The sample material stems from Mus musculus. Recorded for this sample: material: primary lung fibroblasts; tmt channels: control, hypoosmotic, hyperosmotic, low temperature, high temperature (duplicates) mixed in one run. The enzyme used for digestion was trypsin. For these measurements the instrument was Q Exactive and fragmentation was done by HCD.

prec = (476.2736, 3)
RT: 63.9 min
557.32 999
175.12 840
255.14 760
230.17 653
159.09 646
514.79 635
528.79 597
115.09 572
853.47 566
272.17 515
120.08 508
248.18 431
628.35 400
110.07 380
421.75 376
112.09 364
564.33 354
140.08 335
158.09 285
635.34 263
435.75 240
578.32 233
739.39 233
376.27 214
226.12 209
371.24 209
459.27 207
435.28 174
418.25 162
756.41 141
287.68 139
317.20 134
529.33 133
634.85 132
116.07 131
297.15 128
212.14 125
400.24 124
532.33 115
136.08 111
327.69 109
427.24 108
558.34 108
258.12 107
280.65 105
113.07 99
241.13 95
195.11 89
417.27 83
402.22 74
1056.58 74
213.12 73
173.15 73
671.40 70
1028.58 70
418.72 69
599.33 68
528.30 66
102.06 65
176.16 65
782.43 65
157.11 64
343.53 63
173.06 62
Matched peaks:
mz,ion
175.12,y1
272.17,y2
371.24,y3
557.32,y4
628.35,y5
756.41,y6
853.47,y7
427.24,y7^2+
317.20,b1
418.25,b2
287.68,b3^2+
671.40,b4
400.24,b5^2+
435.75,b6^2+
1056.58,b7
528.79,b7^2+
578.32,b8^2+
157.11,y1-18
158.09,y1-17
255.14,y2-17
739.39,y6-17
418.72,y7-17^2+
327.69,b4-17^2+
782.43,b5-17
1028.58,a7
226.12,int. PQ
258.12,int. AW
297.15,int. PQA
112.09,immonium R-17
159.09,immonium W
230.17,cleaved tag
Putative IDs:
  (tmt)-STRPQAWVPR: confident, 99%
Precursor mass error: -3.8 ppm
From protein: PHD finger protein 14 (Phf14, Q9D4H9)
Protein positions: 546-555
Organism: Mus musculus
Observed mass: 1425.799 Da
Stretches of unproven order: none